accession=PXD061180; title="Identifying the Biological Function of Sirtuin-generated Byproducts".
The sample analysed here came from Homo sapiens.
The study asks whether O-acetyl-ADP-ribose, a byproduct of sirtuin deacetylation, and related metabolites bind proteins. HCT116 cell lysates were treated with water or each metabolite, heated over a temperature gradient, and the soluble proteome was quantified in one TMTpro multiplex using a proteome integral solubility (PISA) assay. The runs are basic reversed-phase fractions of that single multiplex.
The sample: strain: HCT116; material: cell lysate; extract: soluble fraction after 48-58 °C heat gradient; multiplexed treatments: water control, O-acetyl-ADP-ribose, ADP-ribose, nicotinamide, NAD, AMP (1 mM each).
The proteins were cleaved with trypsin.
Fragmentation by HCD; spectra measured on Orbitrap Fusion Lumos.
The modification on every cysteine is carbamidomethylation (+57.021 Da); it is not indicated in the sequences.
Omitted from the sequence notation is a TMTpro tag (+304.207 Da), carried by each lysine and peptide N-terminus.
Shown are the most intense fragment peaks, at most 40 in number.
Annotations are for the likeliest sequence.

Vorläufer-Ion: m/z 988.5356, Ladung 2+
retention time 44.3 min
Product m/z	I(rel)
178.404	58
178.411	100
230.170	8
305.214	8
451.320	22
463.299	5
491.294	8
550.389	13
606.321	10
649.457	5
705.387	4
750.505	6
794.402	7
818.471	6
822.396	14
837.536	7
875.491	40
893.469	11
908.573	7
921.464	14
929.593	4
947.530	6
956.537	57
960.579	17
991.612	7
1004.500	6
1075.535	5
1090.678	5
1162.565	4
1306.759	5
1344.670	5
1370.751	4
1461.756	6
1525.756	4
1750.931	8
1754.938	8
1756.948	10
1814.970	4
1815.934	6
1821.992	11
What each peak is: 451.320 [y1 +K], 550.389 [y2 +V], 649.457 [y3 +V], 750.505 [y4 +T], 837.536 [y5 +S], 908.573 [y6 +A], 1370.751 [y10], 491.294 [b1 +W], 606.321 [b2 +D], 822.396 [b4 +SE], 921.464 [b5 +V], 1525.756 [b11], 991.612 [y7-CH4SO], 1090.678 [y8-CH4SO], 1306.759 [y10-CH4SO], 1004.500 [b6-CH4SO], 1075.535 [b7-CH4SO], 1162.565 [b8-CH4SO], 1461.756 [b11-CH4SO], 463.299 [a1], 794.402 [a4], 893.469 [a5], 956.537 [p-CH4SO++], 305.214 [tag ion]
Leading candidate: WDSEVM[Oxidation]ASTVVK
Match probability: 0.99
Theoretical neutral mass: 1975.0582 Da
Precursor mass error: -0.8 ppm
Share of listed intensity explained: 45%
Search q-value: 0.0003
Source protein: NAD(P)H-hydrate epimerase (NAXE, Q8NCW5)
Residues: 47-58
Neutral mass: 1975.057 Da